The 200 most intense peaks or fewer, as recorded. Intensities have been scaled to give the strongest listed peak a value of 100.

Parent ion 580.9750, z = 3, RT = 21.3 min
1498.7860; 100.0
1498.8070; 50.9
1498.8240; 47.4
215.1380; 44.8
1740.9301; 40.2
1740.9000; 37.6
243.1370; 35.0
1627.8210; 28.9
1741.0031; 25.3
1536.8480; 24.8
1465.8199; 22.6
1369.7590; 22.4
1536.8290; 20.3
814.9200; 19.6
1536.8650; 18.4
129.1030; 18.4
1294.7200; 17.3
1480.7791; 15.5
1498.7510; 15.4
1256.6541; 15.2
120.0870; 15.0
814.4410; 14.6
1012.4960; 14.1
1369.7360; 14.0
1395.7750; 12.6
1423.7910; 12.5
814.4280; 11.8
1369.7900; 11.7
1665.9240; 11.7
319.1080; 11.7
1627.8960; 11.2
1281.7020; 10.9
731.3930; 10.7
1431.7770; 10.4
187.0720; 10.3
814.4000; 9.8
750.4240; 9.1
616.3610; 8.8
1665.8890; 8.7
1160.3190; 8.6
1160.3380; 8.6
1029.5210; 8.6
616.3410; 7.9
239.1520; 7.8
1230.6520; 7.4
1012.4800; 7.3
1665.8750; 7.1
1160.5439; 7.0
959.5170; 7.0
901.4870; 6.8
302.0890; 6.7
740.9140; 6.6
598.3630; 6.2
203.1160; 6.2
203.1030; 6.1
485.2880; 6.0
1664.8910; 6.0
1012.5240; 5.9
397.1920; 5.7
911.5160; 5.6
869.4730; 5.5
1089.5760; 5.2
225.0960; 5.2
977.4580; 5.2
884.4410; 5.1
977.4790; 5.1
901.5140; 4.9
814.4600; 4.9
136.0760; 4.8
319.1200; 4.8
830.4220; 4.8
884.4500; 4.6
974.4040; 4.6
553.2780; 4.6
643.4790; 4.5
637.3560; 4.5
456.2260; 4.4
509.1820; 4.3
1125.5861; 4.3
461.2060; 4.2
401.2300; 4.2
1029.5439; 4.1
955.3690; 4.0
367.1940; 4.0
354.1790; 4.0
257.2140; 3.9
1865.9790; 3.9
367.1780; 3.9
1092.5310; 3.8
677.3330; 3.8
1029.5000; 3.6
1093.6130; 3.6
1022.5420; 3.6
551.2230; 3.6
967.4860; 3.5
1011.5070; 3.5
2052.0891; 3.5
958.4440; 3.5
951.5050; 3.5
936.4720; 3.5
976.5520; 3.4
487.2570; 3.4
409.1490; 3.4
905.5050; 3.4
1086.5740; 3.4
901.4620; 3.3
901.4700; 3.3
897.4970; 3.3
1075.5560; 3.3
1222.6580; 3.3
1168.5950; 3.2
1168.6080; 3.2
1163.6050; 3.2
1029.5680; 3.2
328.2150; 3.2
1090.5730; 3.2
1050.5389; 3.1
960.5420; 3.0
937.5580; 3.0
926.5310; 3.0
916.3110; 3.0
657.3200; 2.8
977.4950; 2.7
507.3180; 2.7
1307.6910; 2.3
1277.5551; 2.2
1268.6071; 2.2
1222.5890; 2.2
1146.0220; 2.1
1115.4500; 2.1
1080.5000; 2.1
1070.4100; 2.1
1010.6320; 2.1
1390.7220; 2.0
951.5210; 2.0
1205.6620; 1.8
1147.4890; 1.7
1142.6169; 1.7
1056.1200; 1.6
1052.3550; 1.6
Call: LEELARQAVDRALAEG (99%)
PTMs: none
Elemental formula: C73H125N23O26
Monoisotopic mass: 1739.9166 Da
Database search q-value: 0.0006
Protein's organism: Homo sapiens
Neutral mass: 1739.903 Da
Stretches of unproven order: A5-R6, V9-D10, A12-L13
Fragment annotation: 187.0720 -> y2-H2O; 215.1380 -> a2; 243.1370 -> b2; 616.3410 -> y6; 814.4280 -> y15++; 830.4220 -> y8; 884.4500 -> y9-NH3; 901.4870 -> y9; 1011.5070 -> y10-H2O; 1012.4960 -> y10-NH3; 1029.5210 -> y10; 1125.5861 -> b10; 1168.6080 -> y11-NH3; 1256.6541 -> y12; 1281.7020 -> b11; 1369.7590 -> y13; 1465.8199 -> b13; 1480.7791 -> y14-H2O; 1498.8070 -> y14; 1536.8480 -> b14; 1627.8210 -> y15; 1665.8890 -> b15; 1740.9301 -> parent

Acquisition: This sample is of Homo sapiens origin. Was there a digestion step? No, the peptides were measured without protease treatment. Run on TripleTOF 5600.